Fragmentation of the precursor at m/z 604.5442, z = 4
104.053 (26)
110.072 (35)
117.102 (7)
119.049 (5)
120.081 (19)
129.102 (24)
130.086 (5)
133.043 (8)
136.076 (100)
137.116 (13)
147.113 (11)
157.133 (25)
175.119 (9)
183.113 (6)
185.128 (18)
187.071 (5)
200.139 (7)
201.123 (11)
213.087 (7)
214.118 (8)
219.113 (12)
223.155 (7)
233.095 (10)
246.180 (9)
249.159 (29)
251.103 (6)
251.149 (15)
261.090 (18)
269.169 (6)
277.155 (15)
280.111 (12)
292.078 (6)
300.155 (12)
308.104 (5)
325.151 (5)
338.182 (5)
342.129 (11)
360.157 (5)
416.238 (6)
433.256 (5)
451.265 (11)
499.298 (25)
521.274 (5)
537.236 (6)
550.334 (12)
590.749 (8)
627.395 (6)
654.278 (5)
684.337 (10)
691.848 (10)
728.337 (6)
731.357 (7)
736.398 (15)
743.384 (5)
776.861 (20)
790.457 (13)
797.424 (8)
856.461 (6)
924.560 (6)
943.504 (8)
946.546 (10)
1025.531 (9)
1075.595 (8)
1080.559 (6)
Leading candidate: YLMEVNLPDEMHSLTC(+57.02)HVVK
Certainty: firm, 99%
Alternatives: n/a
Modifications: carbamidomethylation on C16; Elemental formula: C105H167N27O32S3; Theoretical neutral mass: 2414.1433 Da; Precursor mass error: +1.8 ppm; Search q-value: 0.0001; From protein: TATA box-binding protein-associated factor RNA polymerase I subunit B (TAF1B, Q53T94); Species: Homo sapiens; Neutral mass: 2414.148 Da; Order not fixed by the main ion series: Y1-L2, M3-E4, V5-L7, D9-M11, T15-V18
Interpreted peaks:
imm M 104.053
imm H 110.072
y1-H2O 129.102
y1-NH3 130.086
imm C(cam) 133.043
imm Y 136.076
y1 147.113
y2 246.180
a2 249.159
b2 277.155
internal-HSL 338.182
internal-PDE 342.129
internal-MEV 360.157
b4 537.236
y12²⁺ 728.337
y6 743.384
y13²⁺ 776.861
y7 856.461
y8 943.504
y9 1080.559

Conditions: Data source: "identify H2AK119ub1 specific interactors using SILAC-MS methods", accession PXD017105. The material is from Homo sapiens. The sample: strain: HEK293T; material: nuclear extract pull-down; extract: mononucleosome pull-down, in-gel digest; bait: H2AK119ub1 mononucleosome and unmodified H2A mononucleosome mixed. Proteolysis: trypsin. For these measurements the instrument was Q Exactive and fragmentation was done by HCD.